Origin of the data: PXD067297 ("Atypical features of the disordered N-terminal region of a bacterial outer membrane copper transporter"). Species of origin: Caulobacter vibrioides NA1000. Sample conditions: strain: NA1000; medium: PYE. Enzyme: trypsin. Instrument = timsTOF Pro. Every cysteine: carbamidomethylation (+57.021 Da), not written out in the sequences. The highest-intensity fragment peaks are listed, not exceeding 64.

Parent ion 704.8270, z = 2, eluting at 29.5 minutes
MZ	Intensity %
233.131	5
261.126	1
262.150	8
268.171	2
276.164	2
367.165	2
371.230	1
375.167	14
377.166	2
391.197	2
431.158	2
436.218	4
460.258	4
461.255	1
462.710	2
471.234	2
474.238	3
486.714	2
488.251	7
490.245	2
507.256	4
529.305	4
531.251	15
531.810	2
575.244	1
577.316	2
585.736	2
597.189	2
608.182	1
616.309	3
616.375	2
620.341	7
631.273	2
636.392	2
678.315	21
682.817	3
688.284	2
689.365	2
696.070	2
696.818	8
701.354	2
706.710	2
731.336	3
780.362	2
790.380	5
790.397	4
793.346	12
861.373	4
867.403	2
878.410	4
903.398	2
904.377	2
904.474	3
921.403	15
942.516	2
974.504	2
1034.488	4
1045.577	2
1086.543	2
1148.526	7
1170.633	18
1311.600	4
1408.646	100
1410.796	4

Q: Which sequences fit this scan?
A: PYNIQDFGPDSR
Confidence: very strong, 99%

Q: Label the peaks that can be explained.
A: 233.131 = a2; 261.126 = b2; 262.150 = y2; 375.167 = b3; 391.197 = internal YNI; 460.258 = a4; 474.238 = y4; 488.251 = b4; 531.251 = y5; 616.309 = b5; 678.315 = y6; 731.336 = b6; 793.346 = y7; 861.373 = b7-NH3; 878.410 = b7; 903.398 = y8-H2O; 904.377 = y8-NH3; 921.403 = y8; 1034.488 = y9; 1148.526 = y10; 1311.600 = y11; 1408.646 = precursor

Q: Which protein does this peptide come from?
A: Signal peptidase I (CCNA_01629, A0A0H3C8K1), residues 168 to 179.